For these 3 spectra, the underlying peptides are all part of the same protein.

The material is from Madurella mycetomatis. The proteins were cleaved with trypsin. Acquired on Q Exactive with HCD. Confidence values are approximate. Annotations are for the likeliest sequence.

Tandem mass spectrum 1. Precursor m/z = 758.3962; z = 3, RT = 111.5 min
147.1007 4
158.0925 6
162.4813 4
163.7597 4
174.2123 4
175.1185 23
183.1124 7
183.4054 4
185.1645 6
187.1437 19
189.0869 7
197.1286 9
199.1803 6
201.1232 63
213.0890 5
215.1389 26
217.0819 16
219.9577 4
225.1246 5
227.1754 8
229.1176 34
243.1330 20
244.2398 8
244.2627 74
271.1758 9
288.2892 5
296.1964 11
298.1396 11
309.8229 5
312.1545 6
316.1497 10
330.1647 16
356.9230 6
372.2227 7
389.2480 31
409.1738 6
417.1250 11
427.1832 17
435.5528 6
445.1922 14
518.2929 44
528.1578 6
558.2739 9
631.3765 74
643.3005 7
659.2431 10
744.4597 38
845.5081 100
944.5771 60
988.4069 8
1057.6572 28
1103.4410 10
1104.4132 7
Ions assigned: 175.12 y1 +R; 389.25 y3 +TL; 518.29 y4 +E; 631.38 y5 +L; 744.46 y6 +L; 845.51 y7 +T; 944.58 y8 +V; 1057.66 y9 +L; 229.12 b2 +DL; 316.15 b3 +S; 445.19 b4 +E; 558.27 b5 +L; 988.41 b9; 1103.44 b10 +D; 158.09 y1-NH3; 271.18 y2-NH3; 372.22 y3-NH3; 298.14 b3-H2O; 427.18 b4-H2O; 201.12 a2; 187.14 internal TL-CO; 189.09 internal SE-CO; 197.13 internal TL-H2O; 199.18 internal LL-CO; 215.14 internal TL; 217.08 internal SE; 225.12 internal EL-H2O; 227.18 internal LL; 243.13 internal EL; 312.15 internal LSE-H2O; 330.16 internal LSE; 417.13 internal DADD
Best hit: DLSELEDADDLLVTLLETLR [high]

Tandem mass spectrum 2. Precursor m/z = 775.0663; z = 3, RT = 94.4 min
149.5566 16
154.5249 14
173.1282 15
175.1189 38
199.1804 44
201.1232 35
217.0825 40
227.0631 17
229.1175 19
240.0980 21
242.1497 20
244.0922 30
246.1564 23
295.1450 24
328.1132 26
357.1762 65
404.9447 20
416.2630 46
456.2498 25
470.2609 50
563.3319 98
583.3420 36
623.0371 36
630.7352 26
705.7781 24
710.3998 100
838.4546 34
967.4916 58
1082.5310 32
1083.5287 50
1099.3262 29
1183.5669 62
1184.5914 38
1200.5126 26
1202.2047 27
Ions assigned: 175.12 y1 +R; 246.16 y2 +A; 416.26 y4 +GL; 563.33 y5 +F; 710.40 y6 +F; 838.45 y7 +Q; 967.49 y8 +E; 1082.53 y9 +D; 1183.57 y10 +T; 470.26 b4; 583.34 b5 +I; 199.18 a2; 173.13 internal SL-CO; 201.12 internal SL; 217.08 internal ES; 229.12 internal DI; 242.15 internal LQ; 244.09 internal QD; 295.15 internal FF; 357.18 internal LQD
Best hit: ILQDIVEESLTDEQFFGLAR [high]

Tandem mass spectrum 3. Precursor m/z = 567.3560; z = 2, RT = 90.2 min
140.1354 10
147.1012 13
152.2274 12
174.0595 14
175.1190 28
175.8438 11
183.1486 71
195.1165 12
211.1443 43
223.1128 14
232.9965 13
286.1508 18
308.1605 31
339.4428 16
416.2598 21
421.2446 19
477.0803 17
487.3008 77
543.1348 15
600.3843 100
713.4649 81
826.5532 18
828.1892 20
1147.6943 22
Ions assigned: 175.12 y1 +R; 416.26 y3 +IQ; 487.30 y4 +A; 600.38 y5 +L; 713.46 y6 +I; 826.55 y7 +I; 308.16 b3 +[-17.0265]-QVP; 421.24 b4 +I; 286.15 y2-NH3; 183.15 internal PI-CO; 211.14 internal PI
Best hit: [-17.0265]-QVPIILAIQR [high]

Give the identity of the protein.
Importin subunit beta-5 (MMYC01_201569, A0A175WBV6).

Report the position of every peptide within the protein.
ILQDIVEESLTDEQFFGLAR (151-170), QVPIILAIQR (546-555), DLSELEDADDLLVTLLETLR (561-580).

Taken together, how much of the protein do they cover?
Coverage 5% (50/1026 residues).